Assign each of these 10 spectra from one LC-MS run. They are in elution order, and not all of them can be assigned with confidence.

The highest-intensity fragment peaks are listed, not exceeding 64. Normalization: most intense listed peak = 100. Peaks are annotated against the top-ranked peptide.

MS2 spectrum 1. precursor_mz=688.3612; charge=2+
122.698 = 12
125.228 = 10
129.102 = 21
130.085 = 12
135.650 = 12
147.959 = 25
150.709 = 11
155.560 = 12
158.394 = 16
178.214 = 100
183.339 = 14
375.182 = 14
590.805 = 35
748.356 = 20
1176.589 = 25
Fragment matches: y7 (748.356) | y9 +WK(+114.04) (1176.589) | y1-H2O (129.102) | y1-NH3 (130.085)
Best hit: KAWK(+114.04)MQGVGEK (0.55)
Observed mass: 1374.708 Da

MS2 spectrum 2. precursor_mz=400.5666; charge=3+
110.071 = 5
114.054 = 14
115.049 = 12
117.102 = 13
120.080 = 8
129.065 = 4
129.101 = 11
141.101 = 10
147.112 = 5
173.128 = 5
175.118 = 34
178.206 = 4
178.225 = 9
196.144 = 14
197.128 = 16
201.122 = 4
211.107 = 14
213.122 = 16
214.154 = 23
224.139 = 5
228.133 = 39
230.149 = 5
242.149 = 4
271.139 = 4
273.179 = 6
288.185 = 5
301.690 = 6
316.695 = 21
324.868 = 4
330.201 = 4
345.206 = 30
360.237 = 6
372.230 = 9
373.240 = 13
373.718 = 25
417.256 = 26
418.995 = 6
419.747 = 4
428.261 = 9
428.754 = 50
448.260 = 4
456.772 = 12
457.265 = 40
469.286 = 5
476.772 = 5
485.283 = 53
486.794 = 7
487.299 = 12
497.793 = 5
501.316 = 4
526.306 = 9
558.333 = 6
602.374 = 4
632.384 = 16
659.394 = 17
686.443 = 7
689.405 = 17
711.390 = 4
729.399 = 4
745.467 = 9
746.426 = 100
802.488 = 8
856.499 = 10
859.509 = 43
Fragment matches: y1 +R (175.118) | y2 +K(+114.04) (417.256) | y3^2 +K (273.179) | y4 +G (602.374) | y4^2 (301.690) | b2 +LQ (242.149) | b2-H2O (224.139) | a2 (214.154)
Best hit: LQNLEGKK(+114.04)R (0.85)
Elemental formula: C50H90N18O16
Calculated mass: 1198.6782 Da
Error: -0.2 ppm
Bonds covered: 5 of 8
Organism: Homo sapiens
Observed mass: 1198.678 Da

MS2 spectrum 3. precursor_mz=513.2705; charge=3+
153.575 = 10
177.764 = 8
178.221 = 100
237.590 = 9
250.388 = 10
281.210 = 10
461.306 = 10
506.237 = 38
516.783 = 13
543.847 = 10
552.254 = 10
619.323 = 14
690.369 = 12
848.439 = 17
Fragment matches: y7 (848.439) | y9^2 +IA (516.783) | b4 (506.237) | b5 +I (619.323) | b6 +A (690.369)
Best hit: RAYDIAGSTK(+114.04)DVK (0.85) / RAYDIAGSTKDVK(+114.04) (0.05)
Elemental formula: C65H108N20O23
Calculated mass: 1536.7896 Da
Error: +0.0 ppm
Bonds covered: 3 of 12
Organism: Homo sapiens
Observed mass: 1536.790 Da

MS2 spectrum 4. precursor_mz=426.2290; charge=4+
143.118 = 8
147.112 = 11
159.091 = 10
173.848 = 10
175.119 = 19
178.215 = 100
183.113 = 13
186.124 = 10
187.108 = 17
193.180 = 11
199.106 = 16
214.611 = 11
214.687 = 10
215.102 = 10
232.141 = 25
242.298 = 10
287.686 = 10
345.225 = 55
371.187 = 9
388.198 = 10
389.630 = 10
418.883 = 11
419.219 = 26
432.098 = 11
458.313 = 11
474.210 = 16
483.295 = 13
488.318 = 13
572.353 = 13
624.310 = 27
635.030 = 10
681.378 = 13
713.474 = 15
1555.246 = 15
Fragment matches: y1 +R (175.119) | y2 +G (232.141) | y3 +L (345.225) | y4 +L (458.313) | y6 +GG (572.353) | b6-H2O^2 (371.187) | imm(W) (159.091)
Best hit: QVHAHWEK(+114.04)GGLLGR (0.90)
Elemental formula: C75H116N26O20
Calculated mass: 1700.8859 Da
Error: +0.6 ppm
Bonds covered: 5 of 13
Observed mass: 1700.887 Da

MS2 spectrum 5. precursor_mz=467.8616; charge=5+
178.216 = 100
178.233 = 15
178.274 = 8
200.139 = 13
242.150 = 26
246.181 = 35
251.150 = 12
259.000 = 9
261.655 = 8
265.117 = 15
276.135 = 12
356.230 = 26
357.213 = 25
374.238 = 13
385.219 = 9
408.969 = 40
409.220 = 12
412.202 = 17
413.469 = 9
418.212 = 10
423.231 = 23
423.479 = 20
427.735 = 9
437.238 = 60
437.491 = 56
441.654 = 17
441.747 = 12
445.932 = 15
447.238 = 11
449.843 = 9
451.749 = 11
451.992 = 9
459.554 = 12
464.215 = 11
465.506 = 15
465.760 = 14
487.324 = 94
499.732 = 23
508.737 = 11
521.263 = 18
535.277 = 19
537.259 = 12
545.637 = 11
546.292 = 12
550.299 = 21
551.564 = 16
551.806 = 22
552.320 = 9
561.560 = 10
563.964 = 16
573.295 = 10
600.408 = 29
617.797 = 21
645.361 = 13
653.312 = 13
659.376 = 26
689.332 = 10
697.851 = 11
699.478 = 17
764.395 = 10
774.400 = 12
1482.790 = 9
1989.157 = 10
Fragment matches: y2 +VK (246.181) | y3 +Q (374.238) | y4 +L (487.324) | y5 +I (600.408) | y6 +V (699.478) | b8^2 (508.737) | y3-H2O (356.230) | y3-NH3 (357.213) | b7-H2O^2 (464.215) | b8-H2O^2 (499.732) | b10-H2O^2 (617.797) | b11-H2O^2 (653.312) | b12-NH3^2 (689.332) | a2 (265.117) | internal AAK(+114.04) (385.219)
Best hit: EYHHLHQAVHAAK(+114.04)VILQVK (0.90)
Elemental formula: C106H167N33O27
Calculated mass: 2334.2709 Da
Error: +0.3 ppm
Bonds covered: 6 of 18
Organism: Homo sapiens
Observed mass: 2334.272 Da

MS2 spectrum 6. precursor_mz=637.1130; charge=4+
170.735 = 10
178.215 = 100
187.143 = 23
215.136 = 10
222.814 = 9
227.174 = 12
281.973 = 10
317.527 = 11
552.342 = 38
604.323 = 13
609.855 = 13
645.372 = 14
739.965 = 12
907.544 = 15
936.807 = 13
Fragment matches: y8 (907.544) | y10^2 +PV (552.342) | y11^2 +D (609.855) | y12^2 +A (645.372) | b2 +IL (227.174)
Best hit: ILK(+114.04)QSMTLNLADPVGSLKPHLR (0.60)
Observed mass: 2544.423 Da

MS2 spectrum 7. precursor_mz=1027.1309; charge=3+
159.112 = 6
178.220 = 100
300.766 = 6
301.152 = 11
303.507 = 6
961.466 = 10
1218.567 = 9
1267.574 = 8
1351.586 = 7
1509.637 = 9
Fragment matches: y8 (961.466) | y10 +QE (1218.567) | y12 +C(+57.02)M (1509.637) | b3 +SVN (301.152) | y20-NH3^2 (1267.574) | b22-H2O^2 (1351.586) | a2 (159.112)
Best hit: SVNLDQWTQEQIQC(+57.02)MQEMGNGK(+114.04)ANR (0.60)
Observed mass: 3078.371 Da

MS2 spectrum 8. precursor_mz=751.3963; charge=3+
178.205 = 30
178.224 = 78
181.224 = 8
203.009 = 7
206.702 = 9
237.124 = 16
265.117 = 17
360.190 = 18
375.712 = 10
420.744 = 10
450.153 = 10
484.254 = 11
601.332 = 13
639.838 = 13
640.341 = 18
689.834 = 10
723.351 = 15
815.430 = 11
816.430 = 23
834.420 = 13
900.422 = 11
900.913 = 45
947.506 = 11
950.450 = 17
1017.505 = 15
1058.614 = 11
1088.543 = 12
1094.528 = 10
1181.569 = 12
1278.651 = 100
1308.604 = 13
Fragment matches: y6 (834.420) | y7 +L (947.506) | y10 +PSF (1278.651) | y10^2 (639.838) | b2 +YT (265.117) | y13-H2O^2 (815.430) | b3-H2O (360.190) | a2 (237.124) | internal VQQQ (484.254) | y10^2 iso1 (640.341)
Best hit: YTIVQQQIPSFLQK(+114.04)MADK (0.45) / YTIVQQQIPSFLQKMADK(+114.04) (0.15)
Observed mass: 2251.167 Da

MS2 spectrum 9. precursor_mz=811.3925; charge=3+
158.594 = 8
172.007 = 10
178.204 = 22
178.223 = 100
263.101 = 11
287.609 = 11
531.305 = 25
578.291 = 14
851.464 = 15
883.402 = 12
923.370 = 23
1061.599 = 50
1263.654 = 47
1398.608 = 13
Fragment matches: y6 (851.464) | y8 +PL (1061.599) | y8^2 (531.305) | y10 +SD (1263.654) | b7 (923.370) | internal FD (263.101)
Best hit: QC(+57.02)C(+57.02)VLFDFVSDPLSDLK(+114.04)FK (0.50) / QC(+57.02)C(+57.02)VLFDFVSDPLSDLKFK(+114.04) (0.10)
Observed mass: 2431.156 Da

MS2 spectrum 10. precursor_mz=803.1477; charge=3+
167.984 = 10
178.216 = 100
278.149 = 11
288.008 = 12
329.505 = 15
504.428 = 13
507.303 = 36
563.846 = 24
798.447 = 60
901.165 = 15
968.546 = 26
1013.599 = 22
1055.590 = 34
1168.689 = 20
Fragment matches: y7 (798.447) | y9 +GI (968.546) | y10 +S (1055.590) | b9 (1013.599) | b9^2 (507.303) | b10^2 +L (563.846)
Best hit: IK(+114.04)TTVLTAALLLSGIPAEVINR (0.90)
Elemental formula: C108H191N29O32
Calculated mass: 2406.4210 Da
Error: +0.1 ppm
Bonds covered: 5 of 21
Organism: Homo sapiens
Observed mass: 2406.421 Da

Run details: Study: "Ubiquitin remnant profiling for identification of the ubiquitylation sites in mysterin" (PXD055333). Species of origin: Homo sapiens. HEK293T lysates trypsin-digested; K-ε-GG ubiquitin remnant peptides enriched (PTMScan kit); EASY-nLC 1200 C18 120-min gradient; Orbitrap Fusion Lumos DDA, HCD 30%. Enzymatic digestion was performed using trypsin. Mass spectrometer Orbitrap Fusion Lumos, fragmentation HCD.